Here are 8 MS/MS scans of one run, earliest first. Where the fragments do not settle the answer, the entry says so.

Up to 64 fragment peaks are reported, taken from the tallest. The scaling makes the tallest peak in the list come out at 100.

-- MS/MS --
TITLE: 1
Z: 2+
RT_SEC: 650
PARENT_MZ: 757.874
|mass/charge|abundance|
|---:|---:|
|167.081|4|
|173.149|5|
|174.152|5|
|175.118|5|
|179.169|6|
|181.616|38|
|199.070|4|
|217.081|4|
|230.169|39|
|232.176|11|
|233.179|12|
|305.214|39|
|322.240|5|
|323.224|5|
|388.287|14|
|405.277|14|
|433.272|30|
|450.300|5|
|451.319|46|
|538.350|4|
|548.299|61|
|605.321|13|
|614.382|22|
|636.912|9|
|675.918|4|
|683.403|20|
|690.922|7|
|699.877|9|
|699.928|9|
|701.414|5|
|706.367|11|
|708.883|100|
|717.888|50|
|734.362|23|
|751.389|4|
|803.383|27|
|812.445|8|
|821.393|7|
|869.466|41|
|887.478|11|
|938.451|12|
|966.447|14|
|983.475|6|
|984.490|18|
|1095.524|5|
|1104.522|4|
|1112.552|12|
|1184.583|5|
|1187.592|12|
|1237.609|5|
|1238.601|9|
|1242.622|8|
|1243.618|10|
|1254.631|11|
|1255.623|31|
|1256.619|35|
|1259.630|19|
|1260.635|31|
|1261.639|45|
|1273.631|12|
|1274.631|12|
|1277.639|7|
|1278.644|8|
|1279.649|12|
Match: [+304.2071]-QDGES[+79.9663]YK[+304.2071]
Assignment confidence: 99%
Theoretical neutral mass: 1513.7311 Da
Intensity explained: 45%
Bonds covered: 6 of 6
From protein: Junctional adhesion molecule C (JAM3, Q9BX67)
Peak identities: y1 451.319 | y2 614.382 | b1 433.272 | b2 548.299 | b3 605.321 | b4 734.362 | y3-98 683.403 | y4-98 812.445 | y5-98 869.466 | y6-98 984.490 | b5-98 803.383 | b6-98 966.447 | a1 405.277 | a4 706.367 | precursor-98^2 708.883 | whole tag 305.214

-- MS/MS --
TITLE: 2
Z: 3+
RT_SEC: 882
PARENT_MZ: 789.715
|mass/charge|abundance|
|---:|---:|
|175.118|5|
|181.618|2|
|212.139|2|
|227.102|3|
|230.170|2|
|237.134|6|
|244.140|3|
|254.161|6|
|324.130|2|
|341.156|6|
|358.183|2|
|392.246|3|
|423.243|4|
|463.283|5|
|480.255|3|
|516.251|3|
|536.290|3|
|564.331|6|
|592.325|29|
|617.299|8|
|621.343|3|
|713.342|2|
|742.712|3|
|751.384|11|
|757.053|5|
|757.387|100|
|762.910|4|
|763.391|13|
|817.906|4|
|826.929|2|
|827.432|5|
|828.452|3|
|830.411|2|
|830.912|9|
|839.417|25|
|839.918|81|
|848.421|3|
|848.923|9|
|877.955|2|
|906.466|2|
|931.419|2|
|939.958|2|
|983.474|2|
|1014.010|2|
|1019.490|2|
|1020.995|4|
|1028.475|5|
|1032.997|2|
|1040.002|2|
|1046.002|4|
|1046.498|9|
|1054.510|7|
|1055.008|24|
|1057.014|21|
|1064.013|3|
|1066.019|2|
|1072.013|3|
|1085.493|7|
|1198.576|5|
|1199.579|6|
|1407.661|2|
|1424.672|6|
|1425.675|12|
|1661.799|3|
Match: [+304.2071]-SAEPRPELGPGQETGTNS[+79.9663]R
Assignment confidence: 95%
Theoretical neutral mass: 2366.1188 Da
Intensity explained: 27%
Bonds covered: 8 of 18
From protein: Microtubule cross-linking factor 1 (MTCL1, Q9Y4B5)
Peak identities: y1 175.118 | b1 392.246 | b2 463.283 | b3 592.325 | b5^2 423.243 | b7^2 536.290 | b9^2 621.343 | b13^2 826.929 | y2-98 244.140 | y3-98 358.183 | y5-98 516.251 | y6-98 617.299 | y9-98 931.419 | y10-98 1028.475 | y11-98 1085.493 | y12-98 1198.576 | y14-98 1424.672 | y16-98^2 839.417 | b5-17 828.452 | a3 564.331 | precursor-98^3 757.053 | internal-EPRP 480.255 | y12-98 isotope 1199.579

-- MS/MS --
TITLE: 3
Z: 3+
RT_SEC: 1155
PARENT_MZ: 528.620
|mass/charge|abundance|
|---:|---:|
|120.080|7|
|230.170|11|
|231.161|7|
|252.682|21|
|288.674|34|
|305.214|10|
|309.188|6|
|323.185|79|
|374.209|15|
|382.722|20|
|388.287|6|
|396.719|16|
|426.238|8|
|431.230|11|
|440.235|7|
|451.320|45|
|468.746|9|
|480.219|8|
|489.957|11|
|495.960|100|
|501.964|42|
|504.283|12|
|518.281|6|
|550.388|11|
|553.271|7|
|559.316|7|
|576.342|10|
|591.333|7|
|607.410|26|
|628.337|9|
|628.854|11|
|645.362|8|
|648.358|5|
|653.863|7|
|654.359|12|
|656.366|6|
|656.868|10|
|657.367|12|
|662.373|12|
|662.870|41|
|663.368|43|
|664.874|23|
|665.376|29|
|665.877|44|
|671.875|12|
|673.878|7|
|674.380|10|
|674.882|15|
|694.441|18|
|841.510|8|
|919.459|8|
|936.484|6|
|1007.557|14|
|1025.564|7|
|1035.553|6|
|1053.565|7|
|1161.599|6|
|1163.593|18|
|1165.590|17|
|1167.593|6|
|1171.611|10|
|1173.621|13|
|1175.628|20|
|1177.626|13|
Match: [+304.2071]-RDS[+79.9663]FSGVK[+304.2071]
Assignment confidence: 99%
Theoretical neutral mass: 1582.8366 Da
Intensity explained: 42%
Bonds covered: 7 of 7
From protein: AT-rich interactive domain-containing protein 5B (ARID5B, Q14865)
Peak identities: y1 451.320 | y2 550.388 | y3 607.410 | y4 694.441 | y5 841.510 | b1^2 231.161 | b2 576.342 | b2^2 288.674 | y7-98 1025.564 | y7-18^2 553.271 | b2-17 559.316 | b3-98 645.362 | b3-98^2 323.185 | b4-98^2 396.719 | b5-98^2 440.235 | b5-18^2 480.219 | b6-98 936.484 | b6-98^2 468.746 | b7-98 1035.553 | b7-98^2 518.281 | precursor-98^3 495.960 | imm(F) 120.080 | whole tag 305.214

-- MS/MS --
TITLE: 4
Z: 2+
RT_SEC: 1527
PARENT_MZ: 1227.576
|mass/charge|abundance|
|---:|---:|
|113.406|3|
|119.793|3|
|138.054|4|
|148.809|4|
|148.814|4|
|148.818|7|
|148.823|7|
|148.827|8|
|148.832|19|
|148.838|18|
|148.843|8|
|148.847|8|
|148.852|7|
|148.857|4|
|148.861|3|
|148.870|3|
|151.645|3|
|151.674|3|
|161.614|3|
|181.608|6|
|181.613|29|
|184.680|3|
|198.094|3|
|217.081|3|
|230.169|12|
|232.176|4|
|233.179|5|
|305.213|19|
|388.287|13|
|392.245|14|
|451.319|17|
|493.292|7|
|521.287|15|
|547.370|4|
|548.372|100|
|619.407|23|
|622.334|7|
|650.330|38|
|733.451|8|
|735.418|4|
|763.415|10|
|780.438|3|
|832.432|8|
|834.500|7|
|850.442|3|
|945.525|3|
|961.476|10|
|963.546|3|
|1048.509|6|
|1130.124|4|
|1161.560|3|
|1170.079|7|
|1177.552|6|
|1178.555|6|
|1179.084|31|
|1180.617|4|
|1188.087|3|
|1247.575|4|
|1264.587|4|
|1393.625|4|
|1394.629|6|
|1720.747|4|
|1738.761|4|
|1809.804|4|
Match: [+304.2071]-SEEISES[+79.9663]ESEETNAPK[+304.2071]
Assignment confidence: 70%
Runners-up: [+304.2071]-SEEISESES[+79.9663]EETNAPK[+304.2071] (15%); [+304.2071]-SEEIS[+79.9663]ESESEETNAPK[+304.2071] (10%)
The peaks do not settle the modification site.
From protein: Atrophin-1 (ATN1, P54259)
Peak identities (top candidate): y1 451.319 | y2 548.372 | y3 619.407 | y4 733.451 | y5 834.500 | y6 963.546 | b1 392.245 | b2 521.287 | b3 650.330 | b4 763.415 | b5 850.442 | y6-18 945.525 | b5-18 832.432 | b6-18 961.476 | b7-98 1048.509 | b8-98 1177.552 | b9-98 1264.587 | b10-98 1393.625 | a2 493.292 | a3 622.334 | a4 735.418 | internal-SE 217.081 | whole tag 305.213 | b8-98 isotope 1178.555 | b10-98 isotope 1394.629

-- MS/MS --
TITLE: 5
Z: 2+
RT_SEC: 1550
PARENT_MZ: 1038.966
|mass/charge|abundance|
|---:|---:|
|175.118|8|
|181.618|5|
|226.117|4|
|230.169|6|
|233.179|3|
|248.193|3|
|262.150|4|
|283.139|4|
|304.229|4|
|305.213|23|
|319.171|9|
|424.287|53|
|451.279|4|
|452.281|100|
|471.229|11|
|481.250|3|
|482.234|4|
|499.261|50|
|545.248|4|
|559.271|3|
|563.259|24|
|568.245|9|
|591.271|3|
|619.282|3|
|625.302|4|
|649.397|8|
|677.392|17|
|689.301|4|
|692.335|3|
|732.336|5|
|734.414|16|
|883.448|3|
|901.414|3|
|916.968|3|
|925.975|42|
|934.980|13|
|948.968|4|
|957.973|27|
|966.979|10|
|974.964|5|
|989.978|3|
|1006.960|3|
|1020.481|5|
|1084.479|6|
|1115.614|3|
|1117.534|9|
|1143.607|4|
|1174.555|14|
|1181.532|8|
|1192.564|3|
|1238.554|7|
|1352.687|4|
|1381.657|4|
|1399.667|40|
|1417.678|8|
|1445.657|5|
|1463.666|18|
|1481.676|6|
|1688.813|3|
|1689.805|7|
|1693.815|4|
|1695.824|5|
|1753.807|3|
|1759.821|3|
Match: [+304.2071]-FPQGPPSQM[+15.9949]GS[+79.9663]PM[+15.9949]GSR
Assignment confidence: 99%
Theoretical neutral mass: 2075.9131 Da
Intensity explained: 49%
Bonds covered: 8 of 15
From protein: Paraspeckle component 1 (PSPC1, Q8WXF1)
Peak identities: y1 175.118 | y2 262.150 | y3 319.171 | y5 563.259 | b1 452.281 | b3 677.392 | b4 734.414 | b8 1143.607 | y5-64 499.261 | y5-18 545.248 | y7-98 689.301 | a1 424.287 | a3 649.397 | a8 1115.614 | precursor-98^2 989.978 | precursor-64^2 1006.960 | internal-PQG 283.139 | whole tag 305.213

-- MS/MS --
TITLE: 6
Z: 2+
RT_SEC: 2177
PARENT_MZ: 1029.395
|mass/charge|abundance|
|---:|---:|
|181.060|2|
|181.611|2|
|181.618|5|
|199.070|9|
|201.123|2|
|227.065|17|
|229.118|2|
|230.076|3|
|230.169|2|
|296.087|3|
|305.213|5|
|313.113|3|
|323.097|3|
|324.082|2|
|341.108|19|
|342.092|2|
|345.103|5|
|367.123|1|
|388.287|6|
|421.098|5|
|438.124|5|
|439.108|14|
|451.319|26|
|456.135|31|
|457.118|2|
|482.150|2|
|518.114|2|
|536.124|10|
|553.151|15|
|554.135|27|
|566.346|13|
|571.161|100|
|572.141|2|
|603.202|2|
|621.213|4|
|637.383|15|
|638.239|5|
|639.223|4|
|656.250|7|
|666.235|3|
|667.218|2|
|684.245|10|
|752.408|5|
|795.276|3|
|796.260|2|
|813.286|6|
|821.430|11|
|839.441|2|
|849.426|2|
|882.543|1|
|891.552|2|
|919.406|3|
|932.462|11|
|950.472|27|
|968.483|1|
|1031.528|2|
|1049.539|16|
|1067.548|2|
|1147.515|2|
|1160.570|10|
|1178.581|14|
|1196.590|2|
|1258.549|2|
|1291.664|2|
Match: [+42.0106]-S[+79.9663]DNDDIEVES[+79.9663]DADK[+304.2071]
Assignment confidence: 99%
Theoretical neutral mass: 2056.7724 Da
Intensity explained: 64%
Bonds covered: 6 of 13
From protein: Isoform 2 of Protein max (MAX, P61244-2)
Peak identities: y1 451.319 | y2 566.346 | y3 637.383 | y4 752.408 | y5 919.406 | y7 1147.515 | y5-98 821.430 | y6-98 950.472 | y7-98 1049.539 | y8-98 1178.581 | y8-18 1258.549 | y9-98 1291.664 | b2-98 227.065 | b3-98 341.108 | b4-98 456.135 | b5-98 571.161 | b6-98 684.245 | b7-98 813.286 | internal-DI-28 201.123 | internal-DI 229.118 | internal-DN 230.076 | internal-DND 345.103 | whole tag 305.213

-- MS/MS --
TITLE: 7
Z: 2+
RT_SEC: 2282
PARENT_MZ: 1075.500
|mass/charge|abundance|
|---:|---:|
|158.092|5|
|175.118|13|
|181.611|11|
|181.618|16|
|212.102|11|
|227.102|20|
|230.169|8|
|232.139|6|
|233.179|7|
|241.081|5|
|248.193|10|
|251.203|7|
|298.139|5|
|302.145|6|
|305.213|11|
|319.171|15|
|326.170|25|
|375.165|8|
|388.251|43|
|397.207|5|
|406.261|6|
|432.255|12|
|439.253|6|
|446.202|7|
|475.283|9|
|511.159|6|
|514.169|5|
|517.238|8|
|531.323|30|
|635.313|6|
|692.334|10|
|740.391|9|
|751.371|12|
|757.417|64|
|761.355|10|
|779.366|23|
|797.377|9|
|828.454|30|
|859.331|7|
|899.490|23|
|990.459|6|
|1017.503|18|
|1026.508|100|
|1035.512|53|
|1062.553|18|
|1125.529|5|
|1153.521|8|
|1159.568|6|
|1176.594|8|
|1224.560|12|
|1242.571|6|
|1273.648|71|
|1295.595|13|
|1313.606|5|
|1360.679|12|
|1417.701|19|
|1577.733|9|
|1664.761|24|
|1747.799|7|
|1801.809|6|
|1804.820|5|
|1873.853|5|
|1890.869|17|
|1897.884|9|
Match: [+304.2071]-T[+79.9663]SC[+57.0215]GSPNYAAPEVISGR
Assignment confidence: 90%
Runners-up: [+304.2071]-TS[+79.9663]C[+57.0215]GSPNYAAPEVISGR (5%)
The peaks do not settle the modification site.
Theoretical neutral mass: 2148.9836 Da
Intensity explained: 70%
Bonds covered: 15 of 16
Peak identities (top candidate): y1 175.118 | y2 232.139 | y3 319.171 | y4 432.255 | y5 531.323 | y7 757.417 | y8 828.454 | y9 899.490 | y10 1062.553 | y11 1176.594 | y12 1273.648 | y13 1360.679 | y14 1417.701 | y15 1577.733 | y16 1664.761 | y1-17 158.092 | y3-17 302.145 | y7-17 740.391 | y11-17 1159.568 | b2-98 475.283 | b3-98 635.313 | b4-98 692.334 | b5-98 779.366 | b5-18 859.331 | b7-98 990.459 | b8-98 1153.521 | b9-98 1224.560 | b10-98 1295.595 | precursor-98^2 1026.508 | internal-PN 212.102 | internal-PE 227.102 | internal-APE 298.139 | internal-PEV 326.170 | internal-PNY 375.165 | internal-APEV 397.207 | internal-PEVI 439.253 | internal-PNYA 446.202 | internal-PNYAA 517.238 | whole tag 305.213

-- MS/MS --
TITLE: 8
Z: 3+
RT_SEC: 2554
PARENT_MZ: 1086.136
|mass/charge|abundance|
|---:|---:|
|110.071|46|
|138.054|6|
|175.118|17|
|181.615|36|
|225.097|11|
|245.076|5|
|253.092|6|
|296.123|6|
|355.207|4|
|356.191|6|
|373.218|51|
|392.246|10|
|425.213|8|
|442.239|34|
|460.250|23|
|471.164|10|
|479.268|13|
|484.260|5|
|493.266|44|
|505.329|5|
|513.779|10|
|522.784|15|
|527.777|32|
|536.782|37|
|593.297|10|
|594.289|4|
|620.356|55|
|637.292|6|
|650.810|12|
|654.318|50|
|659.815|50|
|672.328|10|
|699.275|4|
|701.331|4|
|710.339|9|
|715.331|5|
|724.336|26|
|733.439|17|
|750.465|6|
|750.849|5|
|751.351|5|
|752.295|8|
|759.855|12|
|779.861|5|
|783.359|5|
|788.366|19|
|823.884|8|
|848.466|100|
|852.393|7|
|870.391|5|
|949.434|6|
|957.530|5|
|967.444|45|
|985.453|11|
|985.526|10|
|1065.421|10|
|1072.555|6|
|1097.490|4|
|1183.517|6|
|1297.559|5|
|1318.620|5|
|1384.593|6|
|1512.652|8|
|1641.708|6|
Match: [+304.2071]-SLDLDHSMDEAGAGASNSEPSEPDS[+79.9663]PTR
Assignment confidence: 98%
Theoretical neutral mass: 3255.3836 Da
Intensity explained: 81%
Bonds covered: 17 of 27
From protein: Rho GTPase-activating protein 22 (ARHGAP22, Q7Z5H3)
Peak identities: y1 175.118 | y3 373.218 | y6 752.295 | y9 1065.421 | b1 392.246 | b2 505.329 | b3 620.356 | b4 733.439 | b5 848.466 | b6 985.526 | b6^2 493.266 | b7 1072.555 | b7^2 536.782 | b9 1318.620 | b9^2 659.815 | b10^2 724.336 | b11^2 759.855 | b12^2 788.366 | b13^2 823.884 | b14^2 852.393 | y3-18 355.207 | y3-17 356.191 | y4-98 442.239 | y6-98 654.318 | y7-98 783.359 | y8-98 870.391 | y9-98 967.444 | y11-98 1183.517 | y12-98 1297.559 | y13-98 1384.593 | y15-98 1512.652 | b6-18^2 484.260 | b7-18^2 527.777 | b8-18^2 593.297 | b9-18^2 650.810 | b10-18^2 715.331 | b11-18^2 750.849 | a6 957.530 | internal-HS 225.097 | internal-DE 245.076 | internal-DH 253.092 | internal-DHSM 471.164 | imm(H) 110.071 | b11-18^2 isotope 751.351

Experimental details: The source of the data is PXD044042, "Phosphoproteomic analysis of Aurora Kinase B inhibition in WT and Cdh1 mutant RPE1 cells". The sample derives from Homo sapiens. The study asks how inhibition of Aurora kinase B with barasertib changes protein phosphorylation in wild-type and Cdh1 mutant RPE1 cells. Conditions were multiplexed with TMT16 labelling, and phosphopeptides were enriched and analysed; both runs hold the pooled labelled mix. Proteins were digested with trypsin. For these measurements the instrument was Orbitrap Eclipse and fragmentation was done by HCD.